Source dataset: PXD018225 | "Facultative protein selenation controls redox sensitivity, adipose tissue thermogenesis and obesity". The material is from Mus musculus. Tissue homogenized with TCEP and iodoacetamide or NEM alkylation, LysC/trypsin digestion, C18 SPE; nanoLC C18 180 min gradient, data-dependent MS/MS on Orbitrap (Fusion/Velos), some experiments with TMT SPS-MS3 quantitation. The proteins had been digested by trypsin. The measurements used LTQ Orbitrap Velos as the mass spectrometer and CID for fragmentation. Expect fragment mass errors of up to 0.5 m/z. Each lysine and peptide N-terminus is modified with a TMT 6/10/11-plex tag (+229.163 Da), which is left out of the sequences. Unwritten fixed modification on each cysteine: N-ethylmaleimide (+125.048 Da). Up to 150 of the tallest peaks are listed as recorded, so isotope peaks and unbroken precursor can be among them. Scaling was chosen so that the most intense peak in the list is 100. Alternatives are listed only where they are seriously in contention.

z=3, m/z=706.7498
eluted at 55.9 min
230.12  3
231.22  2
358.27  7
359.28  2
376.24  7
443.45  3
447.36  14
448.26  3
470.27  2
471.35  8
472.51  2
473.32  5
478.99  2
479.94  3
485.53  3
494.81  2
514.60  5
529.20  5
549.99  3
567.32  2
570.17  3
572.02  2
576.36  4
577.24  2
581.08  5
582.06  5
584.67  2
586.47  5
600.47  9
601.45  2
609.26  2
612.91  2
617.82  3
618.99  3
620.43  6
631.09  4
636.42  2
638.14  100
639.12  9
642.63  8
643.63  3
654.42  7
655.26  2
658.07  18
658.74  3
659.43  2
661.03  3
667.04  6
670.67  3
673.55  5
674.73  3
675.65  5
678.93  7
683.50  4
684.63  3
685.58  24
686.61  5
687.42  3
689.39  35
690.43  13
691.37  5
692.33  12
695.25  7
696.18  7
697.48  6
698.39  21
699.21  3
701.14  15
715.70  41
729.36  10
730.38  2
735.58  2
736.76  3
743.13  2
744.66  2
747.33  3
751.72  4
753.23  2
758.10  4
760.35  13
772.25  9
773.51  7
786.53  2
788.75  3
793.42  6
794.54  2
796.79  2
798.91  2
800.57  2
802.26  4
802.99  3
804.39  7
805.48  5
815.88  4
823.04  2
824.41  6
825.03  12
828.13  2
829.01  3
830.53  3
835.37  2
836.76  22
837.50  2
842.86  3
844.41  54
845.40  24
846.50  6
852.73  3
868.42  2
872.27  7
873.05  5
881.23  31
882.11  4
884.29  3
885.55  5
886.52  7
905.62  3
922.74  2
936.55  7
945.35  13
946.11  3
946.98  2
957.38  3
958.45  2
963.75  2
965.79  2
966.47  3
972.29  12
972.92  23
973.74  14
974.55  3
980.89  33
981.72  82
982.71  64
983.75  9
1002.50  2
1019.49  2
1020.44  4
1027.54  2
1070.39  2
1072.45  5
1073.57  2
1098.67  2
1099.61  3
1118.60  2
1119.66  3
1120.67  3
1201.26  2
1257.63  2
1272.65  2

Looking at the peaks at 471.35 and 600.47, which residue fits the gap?
The interval measures 129.12 and matches glutamate (E), residue mass 129.04.

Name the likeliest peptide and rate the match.
QLEEDIKDLEAK - almost certain

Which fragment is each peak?
y1: 376.24
y2: 447.36
y3: 576.36
y4: 689.39
y5: 804.39
y7 2+: 638.14
y9 2+: 760.35
y11 2+: 881.23
b2: 471.35
b3: 600.47
b4: 729.36
b5: 844.41
b7 2+: 658.07
b8 2+: 715.70
b9 2+: 772.25
b10 2+: 836.76
y2 M+1: 448.26
b2 M+1: 472.51
y3 M+1: 577.24
b3 M+1: 601.45
y4 M+1: 690.43
b4 M+1: 730.38
b5 M+1: 845.40

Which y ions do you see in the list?
y1, y2, y3, y4, y5, y7, y9 and y11.

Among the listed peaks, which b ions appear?
b2, b3, b4, b5, b7, b8, b9 and b10.